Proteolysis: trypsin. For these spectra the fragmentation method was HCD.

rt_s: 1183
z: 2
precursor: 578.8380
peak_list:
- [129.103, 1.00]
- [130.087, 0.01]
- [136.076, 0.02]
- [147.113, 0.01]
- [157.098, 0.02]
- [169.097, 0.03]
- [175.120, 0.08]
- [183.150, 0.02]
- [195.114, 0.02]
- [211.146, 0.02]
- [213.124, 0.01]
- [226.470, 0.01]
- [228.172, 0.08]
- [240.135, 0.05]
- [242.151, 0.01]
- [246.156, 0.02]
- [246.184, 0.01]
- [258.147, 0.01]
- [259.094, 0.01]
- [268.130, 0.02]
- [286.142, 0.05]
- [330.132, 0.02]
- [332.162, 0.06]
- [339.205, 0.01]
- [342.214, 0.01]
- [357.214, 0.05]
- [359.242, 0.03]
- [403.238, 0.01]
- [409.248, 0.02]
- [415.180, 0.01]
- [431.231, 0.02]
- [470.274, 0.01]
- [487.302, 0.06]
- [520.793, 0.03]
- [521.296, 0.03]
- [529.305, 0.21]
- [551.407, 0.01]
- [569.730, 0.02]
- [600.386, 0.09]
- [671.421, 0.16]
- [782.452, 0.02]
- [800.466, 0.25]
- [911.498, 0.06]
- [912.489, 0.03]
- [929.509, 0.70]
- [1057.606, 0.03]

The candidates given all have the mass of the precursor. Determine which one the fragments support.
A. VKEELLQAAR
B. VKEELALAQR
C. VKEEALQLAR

VKEEALQLAR, labeled C. b and y ions that find a matching peak: 9 for A, 9 for B and 12 for C.

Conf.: firm
Annotated peaks: y1 = 175.12, y2 = 246.16, y3 = 359.24, y4 = 487.30, y5 = 600.39, y6 = 671.42, y7 = 800.47, y8 = 929.51, y9 = 1057.61, y9++ = 529.31, b2 = 228.17, b3 = 357.21, y3-NH3 = 342.21, y4-NH3 = 470.27, y7-H2O = 782.45, y8-H2O = 911.50, y8-NH3 = 912.49, y9-NH3++ = 520.79, b2-NH3 = 211.15, b3-H2O = 339.21, internal-KE-H2O = 240.14, internal-LQ = 242.15, internal-KE = 258.15, internal-EE = 259.09, internal-EEA = 330.13, y9-NH3++ isotope = 521.30